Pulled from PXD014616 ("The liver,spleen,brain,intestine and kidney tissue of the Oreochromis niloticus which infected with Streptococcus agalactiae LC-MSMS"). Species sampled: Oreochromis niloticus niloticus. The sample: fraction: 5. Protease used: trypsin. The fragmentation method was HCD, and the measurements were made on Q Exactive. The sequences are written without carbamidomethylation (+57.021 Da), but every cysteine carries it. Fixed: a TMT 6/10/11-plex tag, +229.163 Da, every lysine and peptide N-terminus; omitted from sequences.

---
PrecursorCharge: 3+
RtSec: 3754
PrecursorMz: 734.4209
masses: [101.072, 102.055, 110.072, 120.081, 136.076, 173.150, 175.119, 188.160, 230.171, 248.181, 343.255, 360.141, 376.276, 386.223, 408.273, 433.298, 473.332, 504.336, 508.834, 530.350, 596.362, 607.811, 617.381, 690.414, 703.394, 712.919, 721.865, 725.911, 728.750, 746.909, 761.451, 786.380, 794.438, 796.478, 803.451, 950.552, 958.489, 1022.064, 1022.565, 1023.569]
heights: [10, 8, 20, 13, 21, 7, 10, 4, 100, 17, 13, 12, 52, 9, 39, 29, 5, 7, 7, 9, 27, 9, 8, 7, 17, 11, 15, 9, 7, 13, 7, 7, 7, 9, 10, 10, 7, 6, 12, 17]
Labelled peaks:
- 376.276: y1 +K
- 433.298: y2 +G
- 596.362: y3 +Y
- 796.478: y5 +SL
- 343.255: b1 +L
- 408.273: b3++ +KD
- 703.394: b9++
- 746.909: b10++ +S
- 803.451: b11++ +L
- 794.438: b11-H2O++
- 728.750: prec-NH3+++
- 136.076: immonium Y
- 230.171: cleaved tag
Putative peptide: LKDLSMSGDSLYGK
Assignment confidence: almost certain, 99%
Alternatives: none close
Modified residues: only the fixed ones; Matched intensity: 57%; Backbone bonds with an ion: 7 of 13; Protein: EMILIN-1 (LOC100707680, I3J5A2); Organism: Oreochromis niloticus; Observed mass: 2200.241 Da; Stretches of unproven order: K2-D3, L4-D9